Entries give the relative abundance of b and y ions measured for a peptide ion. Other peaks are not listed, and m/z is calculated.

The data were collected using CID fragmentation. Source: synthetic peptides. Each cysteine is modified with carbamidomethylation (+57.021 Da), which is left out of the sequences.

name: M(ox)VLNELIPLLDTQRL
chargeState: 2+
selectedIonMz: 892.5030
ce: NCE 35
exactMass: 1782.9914
masses: [360.195,474.238,517.309,603.281,632.336,716.365,745.420,769.451,818.985,826.956,829.449,955.557,1039.586,1068.641,1152.670,1181.725,1310.768,1424.811,1537.895]
heights: [2,1,3,4,11,8,5,2,2,3,28,100,2,14,5,5,2,3,1]
label: ["b3","b4","y4","b5","y5","b6","y6","y13++","y14++","b14++","b7","y8","b9","y9","b10","y10","y11","y12","y13"]

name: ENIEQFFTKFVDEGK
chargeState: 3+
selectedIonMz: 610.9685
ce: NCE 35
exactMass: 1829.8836
masses: [204.134,244.093,333.177,357.177,411.721,448.204,462.245,535.779,547.272,569.282,673.343,692.351,694.341,737.864,749.864,794.406,814.386,851.428,923.483]
heights: [2,3,7,2,9,21,13,13,22,1,73,1,22,100,2,25,1,3,2]
label: ["y2","b2","y3","b3","y7++","y4","y8++","y9++","y5","b9++","y11++","b11++","y6","y12++","b12++","y13++","b13++","y14++","y8"]

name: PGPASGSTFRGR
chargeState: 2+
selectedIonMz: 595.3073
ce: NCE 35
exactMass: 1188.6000
masses: [175.119,232.140,252.134,323.171,388.242,390.709,410.203,434.225,467.225,469.744,479.741,508.251,518.270,535.310,546.781,554.257,636.358,655.305,723.390,780.411,802.373,867.443,938.480,958.474,1015.496,1035.533,1092.554]
heights: [4,7,5,11,2,2,5,8,4,2,9,8,100,8,79,5,5,1,6,14,3,12,3,9,13,3,3]
label: ["y1","y2","b3","b4","y3","y7++","b5","y8++","b6","y9++","b10++","b11++","y10++","y4","y11++","b7","y5","b8","y6","y7","b9","y8","y9","b10","b11","y10","y11"]

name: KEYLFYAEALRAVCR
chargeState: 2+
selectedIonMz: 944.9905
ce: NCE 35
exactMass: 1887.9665
masses: [335.150,421.208,423.242,434.218,487.764,505.255,523.282,534.292,558.274,604.814,614.816,661.356,678.348,681.361,692.867,728.385,734.890,774.440,777.919,816.422,844.424,845.477,857.935,880.943,915.461,974.520,1044.504,1045.557,1115.541,1208.620,1228.625,1355.689,1384.726,1455.763,1468.773,1554.832,1714.862]
heights: [3,4,2,4,6,20,3,7,3,5,2,3,9,14,3,5,13,6,9,100,12,31,7,50,32,5,16,10,6,9,8,4,13,4,2,11,7]
label: ["y2","b3","y7++","y3","y8++","y4","y9++","b4","b9++","y10++","b10++","y5","y11++","b5","b11++","b12++","y12++","y6","b13++","y13++","b6","y7","b14++","y14++","b7","y8","b8","y9","b9","y10","b10","y11","b11","b12","y12","b13","b14"]